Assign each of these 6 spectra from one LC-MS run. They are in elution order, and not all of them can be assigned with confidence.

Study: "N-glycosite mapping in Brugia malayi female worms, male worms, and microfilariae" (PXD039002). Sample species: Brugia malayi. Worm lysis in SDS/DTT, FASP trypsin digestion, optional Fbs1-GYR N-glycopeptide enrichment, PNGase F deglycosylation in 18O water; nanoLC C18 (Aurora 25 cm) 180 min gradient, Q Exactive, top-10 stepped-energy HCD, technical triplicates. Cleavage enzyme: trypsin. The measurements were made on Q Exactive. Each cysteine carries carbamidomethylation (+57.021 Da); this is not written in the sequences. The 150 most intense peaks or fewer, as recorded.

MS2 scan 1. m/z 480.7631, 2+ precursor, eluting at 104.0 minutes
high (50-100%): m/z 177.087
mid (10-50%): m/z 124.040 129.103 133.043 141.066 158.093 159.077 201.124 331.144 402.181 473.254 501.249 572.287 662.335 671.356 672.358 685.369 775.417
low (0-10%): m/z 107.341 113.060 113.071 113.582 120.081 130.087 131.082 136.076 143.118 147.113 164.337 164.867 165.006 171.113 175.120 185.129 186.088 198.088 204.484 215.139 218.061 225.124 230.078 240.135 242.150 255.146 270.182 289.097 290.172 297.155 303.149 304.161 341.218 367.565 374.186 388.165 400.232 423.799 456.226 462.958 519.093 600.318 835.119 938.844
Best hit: VACGIVAISA
ID confidence: 99%
Modified residues: only the fixed ones | Elemental formula: C41H73N11O13S | Precursor error: +0.7 ppm
Assigned peaks:
ion	m/z
immonium C(cam)	133.04
a2	143.12
y2-H2O	159.08
b2	171.11
y2	177.09
internal GIV	270.18
internal ACG	289.10
y3	290.17
a3	303.15
b3	331.14
internal GIVA	341.22
b4	388.17
internal ACGI	402.18
a5	473.25
b5	501.25
b6	600.32
b7	671.36
b7 13C	672.36

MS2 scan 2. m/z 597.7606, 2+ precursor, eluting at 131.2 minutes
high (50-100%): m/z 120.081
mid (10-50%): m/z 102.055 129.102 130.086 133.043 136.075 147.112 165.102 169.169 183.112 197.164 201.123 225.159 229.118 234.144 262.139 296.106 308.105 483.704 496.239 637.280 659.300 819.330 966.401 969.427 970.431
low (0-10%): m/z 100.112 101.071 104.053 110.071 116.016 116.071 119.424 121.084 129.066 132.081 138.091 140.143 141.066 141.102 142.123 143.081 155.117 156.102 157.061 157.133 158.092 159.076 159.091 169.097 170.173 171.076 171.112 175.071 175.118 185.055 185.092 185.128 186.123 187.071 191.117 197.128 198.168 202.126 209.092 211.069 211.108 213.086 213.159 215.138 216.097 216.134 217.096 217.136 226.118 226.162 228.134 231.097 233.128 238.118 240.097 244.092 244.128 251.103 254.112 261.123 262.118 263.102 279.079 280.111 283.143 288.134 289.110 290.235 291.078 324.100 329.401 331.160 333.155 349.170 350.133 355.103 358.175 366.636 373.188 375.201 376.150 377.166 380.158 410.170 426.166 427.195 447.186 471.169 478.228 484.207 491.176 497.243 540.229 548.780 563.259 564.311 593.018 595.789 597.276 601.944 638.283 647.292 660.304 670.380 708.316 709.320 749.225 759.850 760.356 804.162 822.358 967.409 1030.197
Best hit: EVFCYFDSK
ID confidence: 99%
Modified residues: only the fixed ones | Elemental formula: C55H75N11O17S | Precursor error: +0.3 ppm
Assigned peaks:
ion	m/z
a1	102.06
immonium F	120.08
immonium F 13C	121.08
y1-H2O	129.10
y1-NH3	130.09
immonium C(cam)	133.04
immonium Y	136.08
y1	147.11
a2	201.12
a2 13C	202.13
b2-H2O	211.11
y2-H2O	216.13
b2	229.12
y2	234.14
internal FD	263.10
internal FC-CO	280.11
internal CY-CO	296.11
internal FC	308.11
internal CY	324.10
y3-H2O	331.16
y3	349.17
internal FDS	350.13
b3-H2O	358.18
y6++	410.17
internal YFD	426.17
internal FCY	471.17
y4-H2O	478.23
y7++	483.70
y7++ 13C	484.21
y4	496.24
y4 13C	497.24
y5	659.30
y5 13C	660.30
y6	819.33
y7	966.40
y7 13C	967.41

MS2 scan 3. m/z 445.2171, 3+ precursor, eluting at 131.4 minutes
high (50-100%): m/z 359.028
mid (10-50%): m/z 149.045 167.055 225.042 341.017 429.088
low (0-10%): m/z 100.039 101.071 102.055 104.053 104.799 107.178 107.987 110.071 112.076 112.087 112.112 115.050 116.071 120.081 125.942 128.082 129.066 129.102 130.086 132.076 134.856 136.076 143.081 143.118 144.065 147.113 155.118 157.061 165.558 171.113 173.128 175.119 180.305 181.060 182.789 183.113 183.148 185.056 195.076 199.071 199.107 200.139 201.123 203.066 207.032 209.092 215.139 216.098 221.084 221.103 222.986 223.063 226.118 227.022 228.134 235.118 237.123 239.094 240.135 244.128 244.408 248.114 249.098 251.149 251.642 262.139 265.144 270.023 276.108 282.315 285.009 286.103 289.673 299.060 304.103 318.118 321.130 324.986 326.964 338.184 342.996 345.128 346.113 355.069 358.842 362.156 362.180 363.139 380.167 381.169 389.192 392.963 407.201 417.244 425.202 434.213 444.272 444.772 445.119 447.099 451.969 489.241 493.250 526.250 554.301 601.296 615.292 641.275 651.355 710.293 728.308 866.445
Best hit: NQHLISDTYDK
ID confidence: 90%
Modified residues: none | Elemental formula: C57H88N16O21 | Precursor error: -1.1 ppm
Assigned peaks:
ion	m/z
immonium Q	101.07
immonium H	110.07
y1-H2O	129.10
y1-NH3	130.09
immonium Y	136.08
y1	147.11
y2-H2O	244.13
y2	262.14
b6-H2O++	338.18
b3-H2O	362.16
b3-NH3	363.14
b3	380.17
b3 13C	381.17
y10+++	407.20
y3	425.20
b4	493.25
y4	526.25
y10-H2O++	601.30
y5	641.28
y6-H2O	710.29
y6	728.31

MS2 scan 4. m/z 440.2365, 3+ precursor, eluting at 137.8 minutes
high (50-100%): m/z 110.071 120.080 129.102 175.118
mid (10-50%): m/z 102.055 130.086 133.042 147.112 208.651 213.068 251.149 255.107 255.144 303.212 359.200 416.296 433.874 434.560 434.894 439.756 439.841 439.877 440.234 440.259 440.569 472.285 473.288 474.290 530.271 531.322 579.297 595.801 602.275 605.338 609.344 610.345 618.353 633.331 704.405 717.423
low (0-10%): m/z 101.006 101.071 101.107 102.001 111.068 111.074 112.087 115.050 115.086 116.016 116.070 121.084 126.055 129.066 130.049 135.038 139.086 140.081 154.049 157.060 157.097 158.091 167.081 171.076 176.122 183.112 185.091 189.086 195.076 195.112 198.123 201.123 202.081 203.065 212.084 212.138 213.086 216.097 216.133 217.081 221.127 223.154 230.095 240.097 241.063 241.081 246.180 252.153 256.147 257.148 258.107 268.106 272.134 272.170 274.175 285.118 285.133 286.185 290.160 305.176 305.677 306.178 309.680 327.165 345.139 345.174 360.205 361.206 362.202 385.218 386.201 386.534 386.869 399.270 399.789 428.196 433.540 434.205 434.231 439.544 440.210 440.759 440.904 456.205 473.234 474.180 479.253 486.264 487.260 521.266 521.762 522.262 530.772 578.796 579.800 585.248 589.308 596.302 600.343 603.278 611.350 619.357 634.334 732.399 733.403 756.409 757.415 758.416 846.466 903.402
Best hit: KSEQEVSDLKR
ID confidence: 99%
Modified residues: none | Elemental formula: C54H95N17O21 | Precursor error: -0.9 ppm
Assigned peaks:
ion	m/z
immonium Q	101.07
a1	101.11
immonium E	102.06
immonium R-NH3	112.09
y1-NH3	158.09
y1	175.12
y1 13C	176.12
b2-H2O	198.12
y3++	208.65
b2	216.13
y2-NH3	286.19
y2	303.21
y5++	309.68
b3-H2O	327.17
internal SEQ	345.14
b3	345.17
y3-NH3	399.27
y3	416.30
parent-H2O+++	434.23
parent-NH3+++	434.56
parent-NH3+++ 13C	434.89
parent+++	440.23
parent+++ 13C	440.57
parent+++ 13C2	440.90
b4-NH3	456.21
b4	473.23
internal SEQE	474.18
y8-NH3++	479.25
y4	531.32
b5-NH3	585.25
y10++	595.80
y10++ 13C	596.30
y5-H2O	600.34
b5	602.28
b5 13C	603.28
y5	618.35
y5 13C	619.36
y6	717.42
y7	846.47
b8	903.40
Probably mixed in: CPSNTFHLSPR (3+, m/z 439.21): y2 272.17, y3 359.20, y4 472.29, y5 609.34, y6 756.41

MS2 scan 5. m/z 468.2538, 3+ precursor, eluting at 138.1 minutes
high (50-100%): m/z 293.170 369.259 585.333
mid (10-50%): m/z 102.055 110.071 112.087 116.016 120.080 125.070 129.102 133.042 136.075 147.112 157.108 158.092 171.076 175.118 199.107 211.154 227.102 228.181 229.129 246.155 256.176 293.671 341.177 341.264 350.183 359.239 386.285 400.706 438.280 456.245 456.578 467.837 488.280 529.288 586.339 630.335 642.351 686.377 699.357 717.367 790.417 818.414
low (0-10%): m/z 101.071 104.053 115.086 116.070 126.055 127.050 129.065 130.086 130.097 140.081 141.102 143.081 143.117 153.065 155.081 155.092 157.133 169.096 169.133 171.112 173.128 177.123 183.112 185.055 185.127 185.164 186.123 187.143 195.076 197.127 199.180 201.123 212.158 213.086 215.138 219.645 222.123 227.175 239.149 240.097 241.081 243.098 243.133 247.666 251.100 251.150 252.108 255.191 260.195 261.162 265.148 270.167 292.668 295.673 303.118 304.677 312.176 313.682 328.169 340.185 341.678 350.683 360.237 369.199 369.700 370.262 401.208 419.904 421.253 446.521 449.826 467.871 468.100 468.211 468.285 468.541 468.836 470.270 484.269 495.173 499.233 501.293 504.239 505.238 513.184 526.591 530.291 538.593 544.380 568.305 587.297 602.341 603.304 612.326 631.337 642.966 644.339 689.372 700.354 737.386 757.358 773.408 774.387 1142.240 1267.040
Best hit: RVLCTSTPELAR
ID confidence: 99%
Modified residues: only the fixed ones | Elemental formula: C58H103N19O19S | Precursor error: -0.2 ppm
Assigned peaks:
ion	m/z
immonium E	102.06
immonium R-NH3	112.09
b2-NH3++	120.08
immonium C(cam)	133.04
y1-H2O	157.11
internal LA-CO	157.13
y1-NH3	158.09
internal TP-CO	171.11
y1	175.12
internal LA	185.13
internal TP	199.11
internal EL-CO	215.14
internal PE	227.10
a2	228.18
y2-NH3	229.13
b2-NH3	239.15
internal EL	243.13
y2	246.16
b2	256.18
b4++	265.15
y5++	293.17
y5++ 13C	293.67
internal PEL	340.19
a3	341.26
b6-H2O++	350.18
b6-H2O++ 13C	350.68
y3	359.24
b3	369.26
b3 13C	370.26
b7-H2O++	400.71
b7-H2O++ 13C	401.21
y4-H2O	470.27
y4	488.28
a4	501.29
b4	529.29
b4 13C	530.29
y5-NH3	568.31
y5	585.33
y5 13C	586.34
a5	602.34
b5-H2O	612.33
b5	630.34
b5 13C	631.34
y6	686.38
a6	689.37
b6-H2O	699.36
b6	717.37
y7	773.41
a7	790.42
b7	818.41

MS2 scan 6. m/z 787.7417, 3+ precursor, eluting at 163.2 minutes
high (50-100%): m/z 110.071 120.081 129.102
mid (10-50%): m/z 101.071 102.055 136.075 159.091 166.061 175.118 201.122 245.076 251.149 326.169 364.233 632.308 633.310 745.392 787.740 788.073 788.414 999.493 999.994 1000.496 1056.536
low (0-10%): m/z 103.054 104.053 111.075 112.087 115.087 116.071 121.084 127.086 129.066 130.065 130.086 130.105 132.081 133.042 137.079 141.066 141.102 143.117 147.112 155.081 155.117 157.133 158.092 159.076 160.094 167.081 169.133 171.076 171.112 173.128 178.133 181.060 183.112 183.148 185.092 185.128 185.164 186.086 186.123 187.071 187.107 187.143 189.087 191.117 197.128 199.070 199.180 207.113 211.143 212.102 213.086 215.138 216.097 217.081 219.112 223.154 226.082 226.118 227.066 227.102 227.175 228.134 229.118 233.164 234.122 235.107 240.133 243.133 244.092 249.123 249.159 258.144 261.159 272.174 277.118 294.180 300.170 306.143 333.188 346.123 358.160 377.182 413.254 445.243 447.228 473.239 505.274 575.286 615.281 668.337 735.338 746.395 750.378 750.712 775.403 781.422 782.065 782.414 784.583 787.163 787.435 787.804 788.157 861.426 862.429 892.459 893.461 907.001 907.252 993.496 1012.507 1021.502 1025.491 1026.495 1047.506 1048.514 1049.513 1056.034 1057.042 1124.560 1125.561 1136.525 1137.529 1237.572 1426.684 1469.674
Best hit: IHLPIDFVIADDFKEDAQFK
ID confidence: 60%
Assigned peaks:
ion	m/z
immonium Q	101.07
immonium E	102.06
immonium H	110.07
immonium H 13C	111.08
immonium F	120.08
immonium F 13C	121.08
y1-H2O	129.10
y1-NH3	130.09
y1-H2O 13C	130.11
y1	147.11
a2	223.15
b2	251.15
y2	294.18
internal PID	326.17
b3	364.23
internal PIDF	473.24
parent-NH3+++	782.07
parent+++	787.74
parent+++ 13C	788.07
parent+++ 13C2	788.41
y17++	999.49
y17++ 13C	999.99
y17++ 13C2	1000.50
y8	1012.51
y18++	1056.03
y18++ 13C	1056.54
y18++ 13C2	1057.04
y19++	1124.56
y12	1426.68